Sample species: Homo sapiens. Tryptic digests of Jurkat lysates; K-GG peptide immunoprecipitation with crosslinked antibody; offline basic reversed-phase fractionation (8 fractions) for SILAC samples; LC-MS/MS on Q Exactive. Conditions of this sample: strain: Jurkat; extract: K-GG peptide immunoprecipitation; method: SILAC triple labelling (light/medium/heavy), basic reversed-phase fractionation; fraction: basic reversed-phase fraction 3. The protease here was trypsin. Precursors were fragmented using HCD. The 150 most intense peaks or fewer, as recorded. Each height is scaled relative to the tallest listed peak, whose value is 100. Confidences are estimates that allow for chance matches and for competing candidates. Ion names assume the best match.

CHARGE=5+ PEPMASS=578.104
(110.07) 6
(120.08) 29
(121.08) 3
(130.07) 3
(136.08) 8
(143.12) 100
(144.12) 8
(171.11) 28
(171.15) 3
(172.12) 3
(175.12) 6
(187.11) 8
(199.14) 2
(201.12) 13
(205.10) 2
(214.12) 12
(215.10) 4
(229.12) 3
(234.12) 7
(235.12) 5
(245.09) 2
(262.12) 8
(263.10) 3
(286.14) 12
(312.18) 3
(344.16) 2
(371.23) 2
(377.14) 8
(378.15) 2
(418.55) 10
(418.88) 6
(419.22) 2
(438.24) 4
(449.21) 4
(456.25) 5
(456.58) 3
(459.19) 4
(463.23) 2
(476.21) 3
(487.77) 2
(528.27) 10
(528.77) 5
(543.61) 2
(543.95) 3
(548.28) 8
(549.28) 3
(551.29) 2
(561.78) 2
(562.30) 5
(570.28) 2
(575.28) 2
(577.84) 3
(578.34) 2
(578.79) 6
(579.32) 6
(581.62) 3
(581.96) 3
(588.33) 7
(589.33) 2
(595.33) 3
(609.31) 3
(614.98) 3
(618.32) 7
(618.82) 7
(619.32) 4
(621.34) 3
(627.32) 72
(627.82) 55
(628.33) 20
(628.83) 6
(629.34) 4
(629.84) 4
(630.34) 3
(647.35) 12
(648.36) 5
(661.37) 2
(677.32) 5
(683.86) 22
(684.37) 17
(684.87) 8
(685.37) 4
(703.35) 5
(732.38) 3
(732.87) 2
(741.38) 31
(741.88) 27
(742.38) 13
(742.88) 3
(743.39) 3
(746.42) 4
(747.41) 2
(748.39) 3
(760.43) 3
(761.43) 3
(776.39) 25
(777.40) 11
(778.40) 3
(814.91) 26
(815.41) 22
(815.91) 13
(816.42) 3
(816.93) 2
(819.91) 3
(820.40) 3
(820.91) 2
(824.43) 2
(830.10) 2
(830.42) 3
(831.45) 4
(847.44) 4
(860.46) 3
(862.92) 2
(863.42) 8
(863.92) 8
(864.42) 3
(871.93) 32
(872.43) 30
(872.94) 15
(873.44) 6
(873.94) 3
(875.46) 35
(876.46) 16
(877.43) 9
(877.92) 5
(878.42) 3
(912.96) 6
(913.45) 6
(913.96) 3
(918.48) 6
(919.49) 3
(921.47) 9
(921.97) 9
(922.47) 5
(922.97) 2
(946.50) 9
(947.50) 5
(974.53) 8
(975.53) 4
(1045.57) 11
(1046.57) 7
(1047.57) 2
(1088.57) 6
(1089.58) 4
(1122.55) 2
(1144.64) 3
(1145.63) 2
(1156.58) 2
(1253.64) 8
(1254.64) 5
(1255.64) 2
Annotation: y1 175.12, y2 312.18, y4 588.33, y5 703.35, y5^3+ 235.12, y6 831.45, y7 918.48, y8^2+ 528.27, y9 1156.58, y10 1253.64, y10^2+ 627.32, y10^3+ 418.55, y11^2+ 683.86, y11^3+ 456.25, y12^2+ 741.38, y13^2+ 814.91, y13^3+ 543.61, y14^2+ 871.93, y14^3+ 581.62, y15^2+ 921.47, y21^3+ 830.10, b2 171.11, b3 286.14, b9 946.50, b10 1045.57, b11 1144.64, y9-17^2+ 570.28, y10-18^2+ 618.32, y12-18^2+ 732.38, y14-18^2+ 862.92, y14-17^2+ 863.42, y15-17^2+ 912.96, a2 143.12, internal VV-28 171.15, internal VD-28 187.11, internal VV 199.14, internal LD-28 201.12, internal VN 214.12, internal VD 215.10, internal LD 229.12, internal NF-28 234.12, internal NF 262.12, internal NFD 377.14, internal PHVD 449.21, internal DIPH 463.23, internal VNFD 476.21, internal PHVDV 548.28, internal PTHSK 551.29, internal PHVDVV 647.35, H immonium 110.07, F immonium 120.08, Y immonium 136.08, F immonium M+1 121.08, a2 M+1 144.12, b2 M+1 172.12, y10^3+ M+1 418.88, y10^3+ M+2 419.22, y11^3+ M+1 456.58, y8^2+ M+1 528.77, y13^3+ M+1 543.95, internal PHVDV M+1 549.28, y14^3+ M+1 581.96, y4 M+1 589.33, y10-18^2+ M+1 618.82, y10-18^2+ M+2 619.32, y10^2+ M+1 627.82, y10^2+ M+2 628.33, y10^2+ M+3 628.83, internal PHVDVV M+1 648.36, y11^2+ M+1 684.37, y11^2+ M+2 684.87, y11^2+ M+3 685.37, y12^2+ M+1 741.88, y12^2+ M+2 742.38, y12^2+ M+3 742.88, y13^2+ M+1 815.41, y13^2+ M+2 815.91, y13^2+ M+3 816.42, y21^3+ M+1 830.42, y14-17^2+ M+1 863.92, y14-17^2+ M+2 864.42, y14^2+ M+1 872.43, y14^2+ M+2 872.94, y14^2+ M+3 873.44, y15-17^2+ M+1 913.45, y15-17^2+ M+2 913.96, y7 M+1 919.49, y15^2+ M+1 921.97, y15^2+ M+2 922.47, y15^2+ M+3 922.97, b9 M+1 947.50, b10 M+1 1046.57, b10 M+2 1047.57, b11 M+1 1145.63, y10 M+1 1254.64, y10 M+2 1255.64
Matches: {"GLDIPHVDVVVNFDIPTHSKDYIHR": "almost certain, 99%"}
Modifications: none
Elemental formula: C131H200N36O38
Backbone bonds with an ion: 18 of 24
Source protein: Probable ATP-dependent RNA helicase DDX47 (DDX47, Q9H0S4)
Protein positions: 326-350
Protein's organism: Homo sapiens
Observed mass: 2885.484 Da
Residues the ladder does not order: G1-L2, P5-V9, Y22-I23